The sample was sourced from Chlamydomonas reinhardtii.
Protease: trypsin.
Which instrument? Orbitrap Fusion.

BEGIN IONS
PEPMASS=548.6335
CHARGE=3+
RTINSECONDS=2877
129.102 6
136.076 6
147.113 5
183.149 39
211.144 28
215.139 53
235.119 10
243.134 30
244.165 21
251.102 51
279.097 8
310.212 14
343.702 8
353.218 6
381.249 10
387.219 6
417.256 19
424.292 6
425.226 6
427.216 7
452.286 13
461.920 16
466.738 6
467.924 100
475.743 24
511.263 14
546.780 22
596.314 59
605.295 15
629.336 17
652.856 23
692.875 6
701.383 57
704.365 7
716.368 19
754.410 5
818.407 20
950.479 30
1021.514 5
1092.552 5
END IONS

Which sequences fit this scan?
{"LEPLVAAPHSPDNRK": 0.99}

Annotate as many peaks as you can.
147.11 = y1 +K | 417.26 = y3 +NR | 629.34 = y5 +PD | 716.37 = y6 +S | 427.22 = y7²⁺ +H | 950.48 = y8 +P | 475.74 = y8²⁺ | 1021.51 = y9 +A | 511.26 = y9²⁺ | 1092.55 = y10 +A | 546.78 = y10²⁺ | 596.31 = y11²⁺ +V | 652.86 = y12²⁺ +L | 701.38 = y13²⁺ +P | 467.92 = y13³⁺ | 243.13 = b2 +LE | 129.10 = y1-H2O | 466.74 = y8-H2O²⁺ | 692.88 = y13-NH3²⁺ | 215.14 = a2 | 183.15 = PL-CO internal | 211.14 = PL internal | 235.12 = PH internal | 310.21 = PLV internal | 381.25 = PLVA internal | 452.29 = PLVAA internal